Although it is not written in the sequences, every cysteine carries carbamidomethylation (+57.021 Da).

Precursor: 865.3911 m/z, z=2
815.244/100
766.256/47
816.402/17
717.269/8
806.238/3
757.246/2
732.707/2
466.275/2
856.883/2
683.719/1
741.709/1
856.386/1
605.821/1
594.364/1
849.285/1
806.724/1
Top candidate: [Gln->pyro-Glu]-QQS[Phospho]IEDKEDKPPPR [tentative]
Precursor neutral mass: 1728.768 Da
Fragment annotation:
  466.275 y4
  594.364 y5
  816.402 p-H3PO4 2+
  856.386 p-H2O 2+
  856.883 p-NH3 2+

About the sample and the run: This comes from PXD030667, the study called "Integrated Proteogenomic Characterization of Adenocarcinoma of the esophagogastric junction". The sample is from Homo sapiens. The digestion used trypsin. Recorded on autoflex.